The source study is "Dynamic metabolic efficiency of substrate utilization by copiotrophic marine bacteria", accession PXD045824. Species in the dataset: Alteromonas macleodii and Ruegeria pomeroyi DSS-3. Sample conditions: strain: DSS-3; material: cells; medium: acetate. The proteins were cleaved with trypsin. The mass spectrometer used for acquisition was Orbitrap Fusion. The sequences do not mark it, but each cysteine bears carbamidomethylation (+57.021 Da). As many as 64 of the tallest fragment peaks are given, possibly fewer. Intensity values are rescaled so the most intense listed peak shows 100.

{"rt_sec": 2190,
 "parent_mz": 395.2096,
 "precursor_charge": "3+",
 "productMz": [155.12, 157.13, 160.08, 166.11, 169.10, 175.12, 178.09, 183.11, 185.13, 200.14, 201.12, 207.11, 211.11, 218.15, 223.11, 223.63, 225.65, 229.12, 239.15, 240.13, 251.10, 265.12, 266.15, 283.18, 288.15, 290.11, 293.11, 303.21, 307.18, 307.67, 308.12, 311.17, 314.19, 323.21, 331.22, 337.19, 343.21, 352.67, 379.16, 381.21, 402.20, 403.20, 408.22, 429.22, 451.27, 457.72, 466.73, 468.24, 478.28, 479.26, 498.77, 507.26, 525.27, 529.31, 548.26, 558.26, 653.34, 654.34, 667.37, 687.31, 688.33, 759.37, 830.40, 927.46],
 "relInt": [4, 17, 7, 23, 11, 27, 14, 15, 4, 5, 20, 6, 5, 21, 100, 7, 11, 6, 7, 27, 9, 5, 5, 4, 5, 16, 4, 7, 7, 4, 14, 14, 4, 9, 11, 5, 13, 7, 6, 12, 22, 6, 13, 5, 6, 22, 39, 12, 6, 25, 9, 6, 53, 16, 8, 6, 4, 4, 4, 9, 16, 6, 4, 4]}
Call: QKPAAYGSYAK
Confidence: high, 99%
Modified residues: none; Formula: C54H82N14O16; Theoretical neutral mass: 1182.6033 Da; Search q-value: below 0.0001; Protein match: Murein endopeptidase (mepA, Q5LWS6); Protein's organism: Ruegeria pomeroyi
Annotation: {"169.10": "b3-NH3++", "200.14": "y2-H2O+", "201.12": "y2-NH3+", "218.15": "y2+", "239.15": "b2-H2O+", "240.13": "b2-NH3+", "290.11": "internal YGS-H2O", "308.12": "internal YGS", "337.19": "b3-NH3+", "379.16": "internal AYGS", "381.21": "y3+", "402.20": "b8++", "408.22": "b4-NH3+", "468.24": "y4+", "478.28": "b5-H2O+", "479.26": "b5-NH3+", "507.26": "y5-H2O+", "525.27": "y5+", "688.33": "y6+", "759.37": "y7+", "830.40": "y8+", "927.46": "y9+"}